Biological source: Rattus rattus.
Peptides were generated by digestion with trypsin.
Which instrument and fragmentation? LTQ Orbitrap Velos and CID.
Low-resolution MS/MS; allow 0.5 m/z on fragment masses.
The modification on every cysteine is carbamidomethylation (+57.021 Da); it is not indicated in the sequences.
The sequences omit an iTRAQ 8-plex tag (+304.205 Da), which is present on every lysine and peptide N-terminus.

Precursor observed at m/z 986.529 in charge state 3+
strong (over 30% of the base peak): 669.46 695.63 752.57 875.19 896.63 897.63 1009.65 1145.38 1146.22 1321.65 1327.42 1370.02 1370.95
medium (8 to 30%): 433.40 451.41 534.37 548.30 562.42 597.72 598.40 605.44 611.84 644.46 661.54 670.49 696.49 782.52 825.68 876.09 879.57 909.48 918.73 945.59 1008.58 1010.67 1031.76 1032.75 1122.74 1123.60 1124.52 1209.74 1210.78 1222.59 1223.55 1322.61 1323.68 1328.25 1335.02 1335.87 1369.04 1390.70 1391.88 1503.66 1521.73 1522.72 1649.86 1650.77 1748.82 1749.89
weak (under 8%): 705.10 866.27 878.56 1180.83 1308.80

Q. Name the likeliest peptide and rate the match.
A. QDM[Oxidation]PSEDVVSLQVSLINLAM[Oxidation]K (almost certain, 99%)

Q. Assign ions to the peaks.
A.
| m/z | ion |
|---|---|
| 896.63 | y5 |
| 1145.38 | b18++ |
| 875.19 | b13++ |
| 1321.65 | b9 |
| 1009.65 | y6 |
| 669.46 | y3 |
| 897.63 | y5 iso1 |
| 752.57 | b11-H2O++ |
| 1209.74 | y8 |
| 598.40 | y2 |
| 1322.61 | b9 iso1 |
| 1123.60 | b7 |
| 1010.67 | y6 iso1 |
| 1521.73 | b11 |
| 451.41 | y1 |
| 611.84 | b8++ |
| 661.54 | b9++ |
| 1222.59 | b8 |
| 1522.72 | b11 iso1 |
| 782.52 | y4 |
| 1122.74 | y7 |
| 1390.70 | b10-H2O |
| 1210.78 | y8 iso1 |
| 1748.82 | b13 |
| 879.57 | b5 or y5-NH3 |
| 1031.76 | b16++ |
| 605.44 | y8++ |
| 548.30 | b2 |
| 1649.86 | b12 |
| 1008.58 | b6 |
| 433.40 | b1 or y1-H2O |
| 1650.77 | b12 iso1 |
| 1223.55 | b8 iso1 |
| 825.68 | b12++ |
| 670.49 | y3 iso1 |
| 1124.52 | b7 iso1 |
| 1749.89 | b13 iso1 |
| 878.56 | y5-H2O |
| 1308.80 | y9 |
| 866.27 | b13-H2O++ |
| 705.10 | b10++ |
| 1180.83 | b19++ |

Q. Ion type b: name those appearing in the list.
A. b2, b6, b7, b8, b9, b10, b11, b12, b13, b16, b18 and b19.

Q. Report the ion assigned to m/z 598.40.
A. Peak m/z 598.40 -> y2: the last 2 residues (MK), charge 1+.

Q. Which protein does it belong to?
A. Vacuolar protein sorting-associated protein 35 (Vps35, A0A8I6AI89, Rattus norvegicus), residues 340 to 360.